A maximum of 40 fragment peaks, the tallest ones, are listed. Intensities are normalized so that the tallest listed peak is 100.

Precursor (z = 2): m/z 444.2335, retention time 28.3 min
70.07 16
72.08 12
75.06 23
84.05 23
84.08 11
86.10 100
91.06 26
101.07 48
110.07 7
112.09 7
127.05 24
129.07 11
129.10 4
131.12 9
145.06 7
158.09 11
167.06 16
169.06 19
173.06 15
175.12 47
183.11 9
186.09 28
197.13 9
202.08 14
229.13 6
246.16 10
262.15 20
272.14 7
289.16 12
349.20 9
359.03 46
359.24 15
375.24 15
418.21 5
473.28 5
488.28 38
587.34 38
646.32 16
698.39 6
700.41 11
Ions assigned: 86.10 [immonium L/I], 101.07 [immonium Q], 175.12 [y1], 587.34 [y5], 84.05 [immonium E-H2O], 173.06 [b2], 359.24 [y3], 72.08 [immonium V], 158.09 [y1-NH3], 246.16 [y2], 349.20 [y6-H2O++], 112.09 [immonium R-NH3], 145.06 [a2], 698.39 [y6-NH3], 229.13 [y2-NH3]
Sequence: GDQVEIAR, probability 99%
Elemental formula: C36H62N12O14
Theoretical neutral mass: 886.4508 Da
Error: +1.8 ppm
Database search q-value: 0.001
Protein's organism: Arabidopsis thaliana
Measured neutral mass: 886.452 Da

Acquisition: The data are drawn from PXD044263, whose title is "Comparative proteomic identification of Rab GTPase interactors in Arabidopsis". Sample from Arabidopsis thaliana. Cleaved with trypsin. Which instrument? Q Exactive.